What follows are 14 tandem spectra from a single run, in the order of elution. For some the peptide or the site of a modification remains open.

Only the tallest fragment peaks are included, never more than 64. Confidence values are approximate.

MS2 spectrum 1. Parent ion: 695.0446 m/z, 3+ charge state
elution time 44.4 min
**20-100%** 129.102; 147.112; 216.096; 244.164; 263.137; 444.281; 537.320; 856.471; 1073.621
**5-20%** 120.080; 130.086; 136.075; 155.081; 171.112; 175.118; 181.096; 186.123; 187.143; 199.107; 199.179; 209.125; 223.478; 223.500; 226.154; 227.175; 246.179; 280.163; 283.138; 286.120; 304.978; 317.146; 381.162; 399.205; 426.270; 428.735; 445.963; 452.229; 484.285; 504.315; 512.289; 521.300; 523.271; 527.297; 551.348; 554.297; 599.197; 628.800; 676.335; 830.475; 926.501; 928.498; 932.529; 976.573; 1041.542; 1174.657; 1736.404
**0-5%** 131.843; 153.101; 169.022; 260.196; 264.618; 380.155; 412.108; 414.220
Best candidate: KPGMLLATNN[Deamidated]GKPESVPTVK with an M+1 precursor
Posterior probability: 0.85
Mods: deamidation on N10
Explained intensity: 43%
Order not shown by the fragments: K1-P2, G3-M4, L6-N9, G11-K12, P13-V16, P17-T18
Annotation: 129.102: y1-H2O, 130.086: y1-NH3, 147.112: y1, 209.125: b2-NH3, 226.154: b2, 246.179: y2, 286.120: internal PGM, 399.205: internal PGML, 414.220: b4, 426.270: y4-H2O, 428.735: y8²⁺, 444.281: y4, 484.285: y9-NH3²⁺, 512.289: y10-H2O²⁺, 521.300: y10²⁺, 527.297: b5, 856.471: y8, 926.501: b9, 1041.542: b10

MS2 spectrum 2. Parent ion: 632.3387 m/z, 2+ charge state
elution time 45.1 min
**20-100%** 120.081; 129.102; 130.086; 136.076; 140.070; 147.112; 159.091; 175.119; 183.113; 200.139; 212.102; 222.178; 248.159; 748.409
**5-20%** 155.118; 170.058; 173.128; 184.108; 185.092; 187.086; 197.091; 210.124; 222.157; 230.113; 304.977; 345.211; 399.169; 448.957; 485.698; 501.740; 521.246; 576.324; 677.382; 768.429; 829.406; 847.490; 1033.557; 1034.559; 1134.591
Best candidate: QTWVATNTLTK with an M+1 precursor
Posterior probability: 0.99
Mods: none
Explained intensity: 55%
Order not shown by the fragments: Q1-T2, N7-L9
Annotation: 129.102: y1-H2O, 130.086: y1-NH3, 147.112: y1, 159.091: Imm-W, 212.102: b2-H2O, 230.113: b2, 248.159: y2, 399.169: b3-NH3, 576.324: y5, 677.382: y6, 748.409: y7, 847.490: y8, 1033.557: y9, 1034.559: y9 isotope

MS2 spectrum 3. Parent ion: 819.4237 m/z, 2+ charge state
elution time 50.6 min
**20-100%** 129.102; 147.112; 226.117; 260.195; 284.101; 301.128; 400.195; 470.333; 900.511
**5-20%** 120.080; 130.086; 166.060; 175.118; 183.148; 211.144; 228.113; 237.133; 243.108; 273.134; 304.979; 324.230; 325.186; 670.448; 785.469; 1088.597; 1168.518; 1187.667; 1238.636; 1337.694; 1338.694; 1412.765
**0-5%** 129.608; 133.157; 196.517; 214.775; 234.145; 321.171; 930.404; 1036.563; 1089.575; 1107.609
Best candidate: YHVMANHN[Deamidated]SLPILK
Posterior probability: 0.95
Mods: deamidation on N8
Mass error: -4.1 ppm
Explained intensity: 60%
Order not shown by the fragments: Y1-H2, N6-H7, S9-L10, P11-I12
Annotation: 129.102: y1-H2O, 130.086: y1-NH3, 147.112: y1, 183.148: internal LP-CO, 211.144: internal LP, 237.133: internal HV, 260.195: y2, 273.134: a2, 301.128: b2, 400.195: b3, 470.333: y4, 670.448: y6, 785.469: y7, 1036.563: y9, 1107.609: y10, 1168.518: b10, 1238.636: y11

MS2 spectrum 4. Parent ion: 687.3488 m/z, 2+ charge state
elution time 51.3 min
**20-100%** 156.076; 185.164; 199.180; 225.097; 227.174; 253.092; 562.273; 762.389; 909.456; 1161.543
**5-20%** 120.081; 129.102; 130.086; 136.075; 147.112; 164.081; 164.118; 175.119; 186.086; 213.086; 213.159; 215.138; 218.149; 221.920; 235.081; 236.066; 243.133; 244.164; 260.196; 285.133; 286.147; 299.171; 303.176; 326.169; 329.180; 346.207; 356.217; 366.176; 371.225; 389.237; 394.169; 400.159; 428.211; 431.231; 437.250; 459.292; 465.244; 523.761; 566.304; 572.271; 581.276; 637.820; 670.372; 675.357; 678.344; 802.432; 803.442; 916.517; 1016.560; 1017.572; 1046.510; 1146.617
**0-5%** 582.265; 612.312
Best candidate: VLN[Deamidated]HFSIMQQR
Posterior probability: 0.99
Mods: deamidation on N3
Mass error: -6.6 ppm
Explained intensity: 56%
Order not shown by the fragments: none
Annotation: 120.081: Imm-F, 175.119: y1, 185.164: a2, 213.159: b2, 225.097: internal N[Deamidated]H-CO, 253.092: internal N[Deamidated]H, 285.133: internal HF, 286.147: y2-NH3, 303.176: y2, 366.176: internal LN[Deamidated]H, 400.159: internal N[Deamidated]HF, 431.231: y3, 437.250: a4, 465.244: b4, 523.761: y8²⁺, 562.273: y4, 572.271: y9-H2O²⁺, 581.276: y9²⁺, 612.312: b5, 637.820: y10²⁺, 675.357: y5, 678.344: parent-H2O²⁺, 762.389: y6, 909.456: y7, 1046.510: y8, 1161.543: y9

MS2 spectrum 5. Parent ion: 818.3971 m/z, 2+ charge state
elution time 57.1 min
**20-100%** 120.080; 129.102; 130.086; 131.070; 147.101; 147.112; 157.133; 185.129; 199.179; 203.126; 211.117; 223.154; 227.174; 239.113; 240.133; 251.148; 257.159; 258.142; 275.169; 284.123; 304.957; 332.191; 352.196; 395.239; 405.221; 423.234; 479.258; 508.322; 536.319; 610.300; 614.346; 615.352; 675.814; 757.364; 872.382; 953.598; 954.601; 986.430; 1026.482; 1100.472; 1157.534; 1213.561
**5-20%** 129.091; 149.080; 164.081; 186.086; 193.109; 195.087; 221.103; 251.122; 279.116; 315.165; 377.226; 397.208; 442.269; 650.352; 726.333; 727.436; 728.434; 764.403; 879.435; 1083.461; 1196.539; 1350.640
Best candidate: AITHLNNN[Deamidated]FMFGQK
Posterior probability: 0.98
Mods: deamidation on N8
Mass error: -4.8 ppm
Explained intensity: 69%
Order not shown by the fragments: A1-I2
Annotation: 120.080: Imm-F, 129.102: y1-H2O, 130.086: y1-NH3, 147.112: y1, 157.133: a2, 185.129: b2, 186.086: internal GQ, 211.117: internal TH-CO, 221.103: internal TH-H2O, 223.154: internal HL-CO, 239.113: internal TH, 251.122: internal FM-CO, 251.148: internal HL, 257.159: y2-H2O, 258.142: y2-NH3, 275.169: y2, 279.116: internal FM, 315.165: y3-NH3, 332.191: y3, 352.196: internal ITH, 395.239: a4, 405.221: b4-H2O, 423.234: b4, 479.258: y4, 508.322: a5, 536.319: b5, 610.300: y5, 650.352: b6, 675.814: y11²⁺, 726.333: y12²⁺, 757.364: y6, 764.403: b7, 872.382: y7, 879.435: b8, 986.430: y8, 1026.482: b9, 1083.461: y9-NH3, 1100.472: y9, 1157.534: b10, 1196.539: y10-NH3, 1213.561: y10, 1350.640: y11

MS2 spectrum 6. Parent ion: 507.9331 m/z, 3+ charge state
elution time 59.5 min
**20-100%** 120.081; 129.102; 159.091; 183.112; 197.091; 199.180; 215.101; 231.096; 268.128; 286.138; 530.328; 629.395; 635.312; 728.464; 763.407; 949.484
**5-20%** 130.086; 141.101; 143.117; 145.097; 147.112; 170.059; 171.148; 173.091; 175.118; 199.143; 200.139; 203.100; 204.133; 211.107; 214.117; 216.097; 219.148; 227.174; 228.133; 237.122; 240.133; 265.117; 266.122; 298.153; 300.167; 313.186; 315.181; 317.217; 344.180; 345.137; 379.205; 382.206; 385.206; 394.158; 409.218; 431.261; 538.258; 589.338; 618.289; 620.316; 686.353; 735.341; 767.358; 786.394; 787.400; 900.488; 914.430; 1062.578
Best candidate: LNTELWKPESFR with an M+2 precursor
Posterior probability: 0.99
Mods: none
Explained intensity: 30%
Order not shown by the fragments: L1-N2, T3-L5, S10-F11
Annotation: 120.081: Imm-F, 159.091: Imm-W, 175.118: y1, 200.139: a2, 211.107: b2-NH3, 228.133: b2, 344.180: internal TEL, 345.137: internal NTE, 382.206: y6²⁺, 409.218: y3, 538.258: y4, 618.289: y5-NH3, 635.312: y5, 763.407: y6, 949.484: y7

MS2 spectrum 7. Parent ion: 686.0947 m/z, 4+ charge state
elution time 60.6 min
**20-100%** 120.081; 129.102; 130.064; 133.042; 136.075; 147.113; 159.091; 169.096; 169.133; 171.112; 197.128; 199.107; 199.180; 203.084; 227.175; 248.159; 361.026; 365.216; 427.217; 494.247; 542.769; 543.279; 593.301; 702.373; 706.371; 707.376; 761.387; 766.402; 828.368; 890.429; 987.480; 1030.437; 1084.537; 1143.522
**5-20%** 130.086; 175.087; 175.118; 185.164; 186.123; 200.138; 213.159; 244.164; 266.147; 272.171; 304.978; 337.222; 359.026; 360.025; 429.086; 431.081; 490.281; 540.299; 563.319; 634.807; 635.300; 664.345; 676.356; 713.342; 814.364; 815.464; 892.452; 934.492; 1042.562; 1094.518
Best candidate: VPPLQSSGPAC[Carbamidomethyl]PTPAPVPPPEAPSSFR with an M+1 precursor
Posterior probability: 0.90
Mods: carbamidomethylation on C11
Explained intensity: 33%
Order not shown by the fragments: V1-P2, P3-G8, P9-A10, P12-P14, A15-V17, P20-E21, P23-F26
Annotation: 120.081: Imm-F, 133.042: Imm-C(cam), 169.133: a2, 175.118: y1, 197.128: b2, 266.147: internal PAP, 365.216: internal PAPV, 494.247: y9²⁺, 542.769: y10²⁺, 563.319: internal PTPAPV, 593.301: y5, 664.345: y6, 676.356: y13²⁺, 766.402: b8, 890.429: y8, 934.492: b10, 987.480: y9, 1084.537: y10, 1094.518: b11

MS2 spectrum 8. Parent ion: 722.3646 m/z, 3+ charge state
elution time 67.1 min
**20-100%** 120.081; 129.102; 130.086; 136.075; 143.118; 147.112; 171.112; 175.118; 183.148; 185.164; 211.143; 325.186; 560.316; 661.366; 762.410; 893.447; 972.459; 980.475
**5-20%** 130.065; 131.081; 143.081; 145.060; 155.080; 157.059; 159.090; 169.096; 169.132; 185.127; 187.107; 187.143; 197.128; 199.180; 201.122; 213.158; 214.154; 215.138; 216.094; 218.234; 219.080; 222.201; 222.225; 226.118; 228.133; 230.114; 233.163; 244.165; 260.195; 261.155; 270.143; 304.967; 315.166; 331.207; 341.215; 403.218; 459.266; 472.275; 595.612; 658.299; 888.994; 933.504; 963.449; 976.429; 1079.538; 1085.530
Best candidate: AVGSPATATTDLVSMTTTQGVR with an M+1 precursor
Posterior probability: 0.99
Mods: none
Explained intensity: 50%
Order not shown by the fragments: A1-V2, P5-D11, G20-V21
Annotation: 143.118: a2, 145.060: internal GS, 169.096: internal PA, 171.112: b2, 175.118: y1, 185.164: internal LV-CO, 187.107: internal VS, 213.158: internal LV, 219.080: internal SM, 228.133: b3, 230.114: internal TQ, 270.143: internal PAT, 315.166: b4, 331.207: y3, 459.266: y4, 560.316: y5, 661.366: y6, 762.410: y7, 893.447: y8, 963.449: y9-NH3, 972.459: b11, 980.475: y9, 1079.538: y10, 1085.530: b12

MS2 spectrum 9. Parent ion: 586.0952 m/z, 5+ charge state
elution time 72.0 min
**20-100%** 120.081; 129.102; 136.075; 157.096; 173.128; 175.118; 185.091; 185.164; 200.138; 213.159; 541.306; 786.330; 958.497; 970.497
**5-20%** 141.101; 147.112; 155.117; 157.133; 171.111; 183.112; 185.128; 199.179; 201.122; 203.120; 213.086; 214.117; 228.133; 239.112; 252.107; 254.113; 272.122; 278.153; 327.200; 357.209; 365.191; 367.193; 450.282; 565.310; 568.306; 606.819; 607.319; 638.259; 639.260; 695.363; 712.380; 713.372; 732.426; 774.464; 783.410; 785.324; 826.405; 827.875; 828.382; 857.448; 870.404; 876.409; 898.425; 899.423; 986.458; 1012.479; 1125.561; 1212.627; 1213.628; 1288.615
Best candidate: LVNIINHIGNSPN[Deamidated]GGHYINDAFDFKR
Posterior probability: 0.90
Mods: deamidation on N13
Mass error: -4.3 ppm
Explained intensity: 39%
Order not shown by the fragments: L1-V2, I4-S11, N13-H16, F24-K25
Annotation: 120.081: Imm-F, 136.075: Imm-Y, 175.118: y1, 185.164: a2, 213.159: b2, 252.107: internal GGH, 327.200: b3, 365.191: internal INH, 450.282: y3, 565.310: y4, 695.363: y5-NH3, 712.380: y5, 783.410: y6, 826.405: b23³⁺, 827.875: y14²⁺, 828.382: y14²⁺ isotope, 876.409: y15²⁺, 898.425: y7, 1012.479: y8, 1125.561: y9, 1288.615: y10

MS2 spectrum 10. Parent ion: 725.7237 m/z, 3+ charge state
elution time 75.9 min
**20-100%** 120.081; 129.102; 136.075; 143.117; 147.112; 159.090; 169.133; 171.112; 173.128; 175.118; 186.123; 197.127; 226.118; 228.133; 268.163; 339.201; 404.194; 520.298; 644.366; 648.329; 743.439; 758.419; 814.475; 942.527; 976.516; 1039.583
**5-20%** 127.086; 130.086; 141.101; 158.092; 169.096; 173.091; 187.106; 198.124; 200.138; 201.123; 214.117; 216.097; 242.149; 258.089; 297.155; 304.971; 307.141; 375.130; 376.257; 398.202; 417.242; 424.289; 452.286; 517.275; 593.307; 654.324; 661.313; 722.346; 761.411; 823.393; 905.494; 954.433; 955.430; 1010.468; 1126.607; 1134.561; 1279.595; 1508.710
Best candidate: KDFASVLTNASPQAVNLLER with an M+2 precursor
Posterior probability: 0.99
Mods: none
Explained intensity: 37%
Order not shown by the fragments: K1-V6, T8-N9, N16-L17, L18-E19
Annotation: 120.081: Imm-F, 158.092: y1-NH3, 175.118: y1, 226.118: b2-H2O, 297.155: internal PQA, 417.242: y3, 520.298: y9²⁺, 644.366: y5, 648.329: b6, 743.439: y6, 761.411: b7, 814.475: y7, 942.527: y8, 976.516: b9, 1039.583: y9, 1126.607: y10, 1134.561: b11

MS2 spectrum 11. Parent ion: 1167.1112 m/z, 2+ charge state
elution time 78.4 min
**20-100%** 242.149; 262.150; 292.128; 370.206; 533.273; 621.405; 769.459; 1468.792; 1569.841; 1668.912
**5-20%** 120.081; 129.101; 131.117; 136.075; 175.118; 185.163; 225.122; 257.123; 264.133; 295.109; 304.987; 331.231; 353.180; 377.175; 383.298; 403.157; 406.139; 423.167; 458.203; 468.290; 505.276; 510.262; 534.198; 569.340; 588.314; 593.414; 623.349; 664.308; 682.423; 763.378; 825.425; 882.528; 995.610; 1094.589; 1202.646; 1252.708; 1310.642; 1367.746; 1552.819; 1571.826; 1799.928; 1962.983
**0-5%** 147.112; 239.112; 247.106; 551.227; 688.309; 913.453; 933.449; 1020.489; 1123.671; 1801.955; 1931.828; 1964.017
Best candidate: LQQYMVTTDEQLISLTHAIK with an M+1 precursor
Posterior probability: 0.99
Mods: none
Explained intensity: 62%
Order not shown by the fragments: L1-Q2, A18-I19
Annotation: 129.101: y1-H2O, 136.075: Imm-Y, 147.112: y1, 225.122: b2-NH3, 239.112: internal TH, 242.149: b2, 257.123: internal QQ, 264.133: internal QY-CO, 292.128: internal QY, 295.109: internal YM, 331.231: y3, 353.180: b3-NH3, 370.206: b3, 423.167: internal QYM, 468.290: y4, 505.276: a4, 533.273: b4, 551.227: internal QQYM, 569.340: y5, 664.308: b5, 682.423: y6, 763.378: b6, 769.459: y7, 882.528: y8, 995.610: y9, 1123.671: y10, 1252.708: y11, 1367.746: y12, 1468.792: y13, 1552.819: y14-NH3, 1569.841: y14, 1668.912: y15, 1799.928: y16, 1962.983: y17

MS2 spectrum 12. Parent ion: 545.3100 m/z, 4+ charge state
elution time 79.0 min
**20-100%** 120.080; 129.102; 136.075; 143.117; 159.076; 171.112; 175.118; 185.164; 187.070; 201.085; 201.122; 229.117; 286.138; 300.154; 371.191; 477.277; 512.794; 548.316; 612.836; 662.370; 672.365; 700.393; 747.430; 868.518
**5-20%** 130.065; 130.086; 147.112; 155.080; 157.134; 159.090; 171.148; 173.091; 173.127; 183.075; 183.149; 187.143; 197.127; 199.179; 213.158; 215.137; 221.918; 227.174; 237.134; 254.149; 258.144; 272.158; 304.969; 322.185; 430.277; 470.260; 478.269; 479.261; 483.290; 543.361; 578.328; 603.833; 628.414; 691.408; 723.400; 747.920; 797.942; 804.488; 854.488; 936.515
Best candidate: AVEAVLTGLVEAAPRPEVLSR with an M+1 precursor
Posterior probability: 0.99
Mods: none
Explained intensity: 62%
Order not shown by the fragments: A1-V2, G8-L9, P14-R15, P16-S20
Annotation: 143.117: a2, 159.076: internal TG, 171.112: b2, 173.091: internal EA-CO, 173.127: internal LS-CO, 175.118: y1, 183.075: internal EA-H2O, 185.164: internal VL-CO, 187.143: internal LT-CO, 197.127: internal LT-H2O, 201.085: internal EA, 201.122: internal LS, 213.158: internal VL, 215.137: internal LT, 229.117: internal VE, 272.158: a3, 300.154: b3, 371.191: b4, 470.260: b5, 477.277: y8²⁺, 512.794: y9²⁺, 548.316: y10²⁺, 603.833: y11-H2O²⁺, 612.836: y11²⁺, 662.370: y12²⁺, 700.393: y6, 723.400: b8-H2O, 747.430: y14²⁺, 797.942: y15²⁺, 854.488: b9, 936.515: y8-NH3

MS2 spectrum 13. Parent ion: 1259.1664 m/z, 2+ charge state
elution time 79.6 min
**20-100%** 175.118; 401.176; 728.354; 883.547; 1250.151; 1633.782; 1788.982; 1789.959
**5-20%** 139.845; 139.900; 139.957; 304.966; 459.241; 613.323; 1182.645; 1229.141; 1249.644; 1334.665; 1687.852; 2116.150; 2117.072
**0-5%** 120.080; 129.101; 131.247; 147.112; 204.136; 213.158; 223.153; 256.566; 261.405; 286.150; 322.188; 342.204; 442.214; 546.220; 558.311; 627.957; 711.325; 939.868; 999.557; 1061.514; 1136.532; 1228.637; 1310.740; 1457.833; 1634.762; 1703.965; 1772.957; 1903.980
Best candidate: REDIVDTMVFKPSDVLLVHFR with an M+1 precursor
Posterior probability: 0.99
Mods: none
Explained intensity: 74%
Order not shown by the fragments: R1-E2, I4-V5, T7-V9, P12-D14, V15-L17
Annotation: 120.080: Imm-F, 175.118: y1, 213.158: internal IV, 286.150: b2, 322.188: y2, 401.176: b3, 442.214: y3-NH3, 459.241: y3, 558.311: y4, 613.323: b5, 711.325: b6-NH3, 728.354: b6, 883.547: y7, 1182.645: y10, 1249.644: parent-H2O²⁺, 1250.151: parent-NH3²⁺, 1310.740: y11, 1334.665: b11, 1457.833: y12, 1633.782: b14, 1788.982: y15, 1903.980: y16, 2116.150: y18

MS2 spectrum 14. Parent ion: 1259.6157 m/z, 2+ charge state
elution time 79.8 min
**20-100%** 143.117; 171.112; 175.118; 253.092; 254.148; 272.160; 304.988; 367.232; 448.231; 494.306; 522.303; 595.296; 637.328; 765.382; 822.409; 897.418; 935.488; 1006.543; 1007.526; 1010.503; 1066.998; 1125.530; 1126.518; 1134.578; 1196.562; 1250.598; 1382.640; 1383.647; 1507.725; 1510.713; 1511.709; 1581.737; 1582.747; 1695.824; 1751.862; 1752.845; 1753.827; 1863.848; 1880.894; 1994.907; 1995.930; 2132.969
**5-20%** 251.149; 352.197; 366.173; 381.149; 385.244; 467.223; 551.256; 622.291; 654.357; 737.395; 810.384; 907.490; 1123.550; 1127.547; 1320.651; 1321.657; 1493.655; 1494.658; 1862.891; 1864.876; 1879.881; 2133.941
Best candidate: AVTLHDQGIAQWADLSSQFC[Carbamidomethyl]LR with an M+2 precursor
Posterior probability: 0.75
Alternatives: AVTLHDQGIAQ[Deamidated]WADLSSQFC[Carbamidomethyl]LR with an M+1 precursor - 0.25
Annotation for the leading candidate: 143.117: a2, 171.112: b2, 175.118: y1, 251.149: internal LH, 253.092: internal HD, 254.148: b3-H2O, 272.160: b3, 352.197: internal TLH, 366.173: internal LHD, 367.232: b4-H2O, 381.149: internal HDQ, 385.244: b4, 448.231: y3, 467.223: internal TLHD, 494.306: a5, 522.303: b5, 595.296: y4, 637.328: b6, 765.382: b7, 810.384: y6, 822.409: b8, 897.418: y7, 907.490: a9, 935.488: b9, 1006.543: b10, 1010.503: y8, 1125.530: y9, 1134.578: b11, 1196.562: y10, 1320.651: b12, 1321.657: b12 isotope, 1382.640: y11, 1383.647: y11 isotope, 1493.655: y12-NH3, 1494.658: y12-NH3 isotope, 1510.713: y12, 1511.709: y12 isotope, 1581.737: y13, 1582.747: y13 isotope, 1751.862: y15, 1862.891: y16-NH3, 1879.881: y16, 1880.894: y16 isotope, 1994.907: y17

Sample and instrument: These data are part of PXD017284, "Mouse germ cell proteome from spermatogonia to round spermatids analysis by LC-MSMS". The biological material was derived from Mus musculus. Sample details: material: male germ cells; fraction: fraction 4. Digestion was done with trypsin. How were the spectra acquired? On Q Exactive HF, using HCD.